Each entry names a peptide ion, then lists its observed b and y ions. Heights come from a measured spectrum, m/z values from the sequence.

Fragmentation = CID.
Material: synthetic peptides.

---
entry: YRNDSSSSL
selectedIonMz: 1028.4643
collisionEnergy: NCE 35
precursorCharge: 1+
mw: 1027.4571
mz_array: [320.172, 393.198, 434.215, 480.230, 549.242, 595.257, 636.274, 709.300, 723.306, 810.338, 865.401, 897.370]
intensity_array: [8, 1, 6, 1, 100, 1, 6, 2, 5, 6, 3, 17]
label: ["b2", "y4", "b3", "y5", "b4", "y6", "b5", "y7", "b6", "b7", "y8", "b8"]

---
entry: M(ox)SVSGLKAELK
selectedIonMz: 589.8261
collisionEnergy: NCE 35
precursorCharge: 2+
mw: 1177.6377
mz_array: [235.075, 260.197, 334.143, 351.231, 360.191, 379.742, 389.239, 395.710, 421.175, 423.258, 460.231, 460.277, 472.792, 478.197, 516.308, 516.773, 701.456, 719.376, 758.477, 790.413, 845.509, 919.455, 944.578, 1031.609, 1032.539]
intensity_array: [23, 52, 25, 1, 1, 1, 4, 1, 5, 6, 26, 26, 14, 2, 6, 6, 6, 3, 31, 6, 100, 84, 23, 7, 24]
label: ["b2", "y2", "b3", "y6++", "b7++", "y7++", "y3", "b8++", "b4", "y8++", "b9++", "y4", "y9++", "b5", "y10++", "b10++", "y6", "b7", "y7", "b8", "y8", "b9", "y9", "y10", "b10"]

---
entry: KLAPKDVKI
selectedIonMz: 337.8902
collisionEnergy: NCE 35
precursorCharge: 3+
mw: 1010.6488
mz_array: [132.102, 157.115, 180.136, 205.642, 237.650, 242.186, 260.197, 269.689, 301.697, 313.223, 350.224, 359.265, 376.737, 385.742, 410.276, 442.284, 474.292, 538.371, 602.387, 653.398, 699.440, 752.466, 770.477]
intensity_array: [19, 3, 1, 1, 7, 3, 12, 14, 2, 5, 20, 33, 3, 34, 8, 100, 51, 3, 3, 4, 4, 2, 1]
label: ["y1", "b3++", "y3++", "b4++", "y4++", "b2", "y2", "b5++", "y5++", "b3", "y6++", "y3", "b7++", "y7++", "b4", "y8++", "y4", "b5", "y5", "b6", "y6", "b7", "y7"]

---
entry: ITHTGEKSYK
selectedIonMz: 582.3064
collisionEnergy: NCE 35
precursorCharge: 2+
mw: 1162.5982
mz_array: [215.139, 310.176, 352.198, 356.187, 384.206, 397.208, 406.711, 453.246, 475.241, 509.254, 510.267, 525.764, 639.310, 654.346, 711.367, 767.405, 812.415, 854.437, 949.474, 1017.500, 1050.521]
intensity_array: [2, 4, 10, 1, 2, 10, 2, 15, 100, 11, 9, 47, 12, 4, 28, 10, 41, 3, 17, 14, 2]
label: ["b2", "y2", "b3", "y6++", "b7++", "y3", "y7++", "b4", "y8++", "b9++", "b5", "y9++", "b6", "y5", "y6", "b7", "y7", "b8", "y8", "b9", "y9"]

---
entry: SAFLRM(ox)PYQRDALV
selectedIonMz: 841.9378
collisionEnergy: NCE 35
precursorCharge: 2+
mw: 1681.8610
mz_array: [302.207, 306.145, 410.213, 417.234, 419.229, 481.259, 555.774, 573.336, 575.330, 632.827, 633.824, 689.369, 691.338, 701.394, 722.365, 726.856, 762.903, 783.398, 798.422, 819.418, 864.457, 961.510, 982.482, 1108.546, 1110.540, 1264.647, 1266.641, 1377.731, 1565.789, 1595.836]
intensity_array: [1, 4, 1, 1, 3, 1, 1, 5, 16, 10, 11, 2, 100, 5, 9, 10, 3, 17, 4, 5, 4, 30, 3, 10, 4, 1, 1, 1, 1, 1]
label: ["y3", "b3", "b7++", "y4", "b4", "y8++", "b9++", "y5", "b5", "y10++", "b10++", "y11++", "b11++", "y6", "b6", "b12++", "y12++", "b13++", "y13++", "b7", "y7", "y8", "b8", "y9", "b9", "y10", "b10", "y11", "b13", "y13"]